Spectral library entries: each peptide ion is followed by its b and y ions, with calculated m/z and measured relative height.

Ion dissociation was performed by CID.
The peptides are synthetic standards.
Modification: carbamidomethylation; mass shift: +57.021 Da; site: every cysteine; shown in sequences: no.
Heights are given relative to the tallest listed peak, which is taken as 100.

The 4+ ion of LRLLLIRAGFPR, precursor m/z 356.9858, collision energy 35
m/z 135.60 (I 1) b2^2+
m/z 136.59 (I 1) y2^2+
m/z 175.12 (I 1) y1
m/z 192.14 (I 1) b3^2+
m/z 210.12 (I 1) y3^2+
m/z 235.14 (I 53) y6^3+
m/z 248.68 (I 6) b4^2+
m/z 270.19 (I 3) b2
m/z 272.17 (I 7) y2
m/z 272.83 (I 4) y7^3+
m/z 274.15 (I 1) y5^2+
m/z 293.55 (I 1) b7^3+
m/z 305.23 (I 10) b5^2+
m/z 310.53 (I 18) y8^3+
m/z 317.23 (I 1) b8^3+
m/z 336.23 (I 2) b9^3+
m/z 348.22 (I 4) y9^3+
m/z 352.20 (I 1) y6^2+
m/z 361.77 (I 1) b6^2+
m/z 383.28 (I 10) b3
m/z 385.26 (I 1) b10^3+
m/z 385.92 (I 1) y10^3+
m/z 408.75 (I 57) y7^2+
m/z 419.24 (I 1) y3
m/z 437.95 (I 4) y11^3+
m/z 439.82 (I 1) b7^2+
m/z 465.29 (I 100) y8^2+
m/z 475.34 (I 1) b8^2+
m/z 476.26 (I 1) y4
m/z 496.36 (I 15) b4
m/z 503.85 (I 8) b9^2+
m/z 521.83 (I 1) y9^2+
m/z 547.30 (I 1) y5
m/z 577.38 (I 2) b10^2+
m/z 578.37 (I 1) y10^2+
m/z 609.44 (I 1) b5
m/z 656.42 (I 1) y11^2+

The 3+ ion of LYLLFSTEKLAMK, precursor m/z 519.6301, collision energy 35
m/z 147.11 (I 1) y1
m/z 175.10 (I 1) y3^2+
m/z 277.15 (I 18) b2
m/z 278.15 (I 3) y2
m/z 349.19 (I 1) y3
m/z 360.21 (I 1) y6^2+
m/z 390.24 (I 5) b3
m/z 410.73 (I 1) y7^2+
m/z 454.25 (I 2) y8^2+
m/z 462.27 (I 1) y4
m/z 503.32 (I 2) b4
m/z 527.78 (I 5) y9^2+
m/z 548.31 (I 1) b9^2+
m/z 584.33 (I 16) y10^2+
m/z 590.37 (I 1) y5
m/z 604.85 (I 1) b10^2+
m/z 640.87 (I 100) y11^2+
m/z 650.39 (I 1) b5
m/z 719.41 (I 1) y6
m/z 722.40 (I 24) y12^2+
m/z 737.42 (I 1) b6
m/z 820.46 (I 1) y7
m/z 838.47 (I 1) b7
m/z 907.49 (I 1) y8
m/z 967.51 (I 1) b8
m/z 1054.56 (I 1) y9
m/z 1095.61 (I 1) b9
m/z 1167.64 (I 1) y10
m/z 1208.69 (I 1) b10
m/z 1279.73 (I 1) b11
m/z 1280.73 (I 1) y11

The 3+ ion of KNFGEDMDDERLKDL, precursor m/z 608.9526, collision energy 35
m/z 188.12 (I 1) y3^2+
m/z 224.12 (I 1) b4^2+
m/z 243.15 (I 2) b2
m/z 247.13 (I 6) y2
m/z 322.71 (I 3) y5^2+
m/z 346.16 (I 1) b6^2+
m/z 375.22 (I 2) y3
m/z 387.23 (I 35) y6^2+
m/z 390.21 (I 2) b3
m/z 411.68 (I 1) b7^2+
m/z 444.74 (I 18) y7^2+
m/z 447.24 (I 2) b4
m/z 469.19 (I 2) b8^2+
m/z 488.31 (I 3) y4
m/z 502.26 (I 8) y8^2+
m/z 526.70 (I 4) b9^2+
m/z 567.78 (I 19) y9^2+
m/z 576.28 (I 12) b5
m/z 591.22 (I 15) b10^2+
m/z 625.29 (I 7) y10^2+
m/z 644.41 (I 3) y5
m/z 669.27 (I 7) b11^2+
m/z 689.81 (I 2) y11^2+
m/z 691.30 (I 16) b6
m/z 718.32 (I 22) y12^2+
m/z 725.82 (I 14) b12^2+
m/z 773.45 (I 10) y6
m/z 789.86 (I 37) b13^2+
m/z 791.86 (I 38) y13^2+
m/z 822.35 (I 3) b7
m/z 847.38 (I 18) b14^2+
m/z 848.88 (I 100) y14^2+
m/z 888.48 (I 7) y7
m/z 937.37 (I 9) b8
m/z 1003.51 (I 5) y8
m/z 1052.40 (I 13) b9
m/z 1134.55 (I 2) y9
m/z 1181.44 (I 1) b10
m/z 1249.57 (I 1) y10
m/z 1337.54 (I 1) b11
m/z 1378.62 (I 1) y11
m/z 1435.64 (I 1) y12
m/z 1450.63 (I 1) b12

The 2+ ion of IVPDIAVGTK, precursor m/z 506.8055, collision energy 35
m/z 147.11 (I 1) y1
m/z 213.16 (I 21) b2
m/z 248.16 (I 1) y2
m/z 294.69 (I 1) y6^2+
m/z 305.18 (I 1) y3
m/z 310.21 (I 1) b3
m/z 400.73 (I 100) y8^2+
m/z 404.25 (I 1) y4
m/z 425.24 (I 1) b4
m/z 450.26 (I 1) y9^2+
m/z 475.29 (I 1) y5
m/z 538.32 (I 1) b5
m/z 588.37 (I 1) y6
m/z 609.36 (I 1) b6
m/z 703.40 (I 1) y7
m/z 708.43 (I 1) b7
m/z 765.45 (I 1) b8
m/z 800.45 (I 72) y8
m/z 866.50 (I 1) b9
m/z 899.52 (I 1) y9

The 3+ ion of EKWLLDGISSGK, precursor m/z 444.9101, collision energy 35
m/z 147.11 (I 1) y1
m/z 189.60 (I 3) y4^2+
m/z 204.13 (I 2) y2
m/z 246.14 (I 2) y5^2+
m/z 258.14 (I 2) b2
m/z 274.66 (I 8) y6^2+
m/z 279.16 (I 2) b4^2+
m/z 291.17 (I 6) y3
m/z 332.17 (I 19) y7^2+
m/z 335.70 (I 4) b5^2+
m/z 378.20 (I 100) y4
m/z 388.71 (I 9) y8^2+
m/z 393.21 (I 2) b6^2+
m/z 444.22 (I 1) b3
m/z 478.27 (I 4) b8^2+
m/z 491.28 (I 7) y5
m/z 538.29 (I 5) y10^2+
m/z 548.30 (I 19) y6
m/z 557.31 (I 2) b4
m/z 565.30 (I 1) b10^2+
m/z 602.34 (I 1) y11^2+
m/z 663.33 (I 30) y7
m/z 670.39 (I 4) b5
m/z 776.41 (I 1) y8
m/z 785.42 (I 1) b6
m/z 842.44 (I 1) b7
m/z 955.52 (I 1) b8

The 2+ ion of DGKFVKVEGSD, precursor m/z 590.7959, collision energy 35
m/z 173.06 (I 1) b2
m/z 221.08 (I 6) y2
m/z 274.15 (I 1) b5^2+
m/z 278.10 (I 7) y3
m/z 301.15 (I 9) b3
m/z 338.19 (I 1) b6^2+
m/z 367.19 (I 1) y7^2+
m/z 407.14 (I 9) y4
m/z 440.72 (I 2) y8^2+
m/z 448.22 (I 27) b4
m/z 452.25 (I 11) b8^2+
m/z 480.76 (I 7) b9^2+
m/z 504.77 (I 20) y9^2+
m/z 506.21 (I 17) y5
m/z 524.28 (I 31) b10^2+
m/z 533.28 (I 100) y10^2+
m/z 547.29 (I 40) b5
m/z 634.30 (I 46) y6
m/z 675.38 (I 9) b6
m/z 733.37 (I 59) y7
m/z 774.45 (I 25) b7
m/z 880.44 (I 90) y8
m/z 903.49 (I 23) b8
m/z 960.51 (I 4) b9
m/z 1008.54 (I 1) y9
m/z 1047.55 (I 2) b10
m/z 1065.56 (I 1) y10

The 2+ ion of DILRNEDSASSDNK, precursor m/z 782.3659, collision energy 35
m/z 229.12 (I 1) b2
m/z 261.16 (I 26) y2
m/z 342.20 (I 1) b3
m/z 376.18 (I 4) y3
m/z 412.18 (I 1) y8^2+
m/z 428.71 (I 1) b7^2+
m/z 463.21 (I 8) y4
m/z 472.23 (I 1) b8^2+
m/z 498.30 (I 5) b4
m/z 507.75 (I 1) b9^2+
m/z 550.25 (I 12) y5
m/z 551.26 (I 3) b10^2+
m/z 594.78 (I 1) b11^2+
m/z 611.77 (I 3) y11^2+
m/z 612.35 (I 6) b5
m/z 621.28 (I 5) y6
m/z 652.29 (I 1) b12^2+
m/z 668.31 (I 12) y12^2+
m/z 708.32 (I 69) y7
m/z 709.31 (I 15) b13^2+
m/z 724.85 (I 71) y13^2+
m/z 741.39 (I 25) b6
m/z 823.34 (I 13) y8
m/z 856.42 (I 100) b7
m/z 943.45 (I 12) b8
m/z 952.39 (I 3) y9
m/z 1014.49 (I 31) b9
m/z 1066.43 (I 7) y10
m/z 1101.52 (I 22) b10
m/z 1188.55 (I 15) b11
m/z 1222.53 (I 2) y11
m/z 1303.58 (I 92) b12
m/z 1335.61 (I 1) y12
m/z 1417.62 (I 14) b13